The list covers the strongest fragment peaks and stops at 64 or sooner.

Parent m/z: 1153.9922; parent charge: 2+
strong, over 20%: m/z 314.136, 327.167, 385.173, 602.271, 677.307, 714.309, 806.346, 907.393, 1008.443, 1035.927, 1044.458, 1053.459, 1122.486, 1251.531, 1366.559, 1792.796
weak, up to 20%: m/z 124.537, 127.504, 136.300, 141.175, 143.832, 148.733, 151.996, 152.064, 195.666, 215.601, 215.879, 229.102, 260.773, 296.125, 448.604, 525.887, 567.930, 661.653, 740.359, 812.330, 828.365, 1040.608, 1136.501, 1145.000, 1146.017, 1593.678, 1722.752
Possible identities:
#1 NSPSEAQNLDENTTEGW[Oxidation]ENR (70%)
Precursor neutral mass: 2305.970 Da
Ion assignments:
296.125 → internal PSE-18
314.136 → internal PSE
385.173 → internal PSEA
602.271 → y4-18
677.307 → y5
714.309 → b7
806.346 → y6
907.393 → y7
1008.443 → y8
1044.458 → y18-18^2
1053.459 → y18^2
1122.486 → y9
1145.000 → p-18^2
1251.531 → y10
1366.559 → y11
1593.678 → y13
1792.796 → y15

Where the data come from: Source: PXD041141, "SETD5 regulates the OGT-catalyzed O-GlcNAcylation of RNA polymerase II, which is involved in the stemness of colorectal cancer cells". Species sampled: Homo sapiens. Conditions of this sample: strain: HEK293T; material: cells, anti-FLAG immunoprecipitate (SETD5 gel band); genotype: Flag-SETD5 and OGT overexpression; treatment: Thiamet-G (OGA inhibitor); extract: anti-FLAG immunoprecipitation, in-gel tryptic digest. The digestion used trypsin. Instrument and fragmentation method: Orbitrap Fusion Lumos, HCD.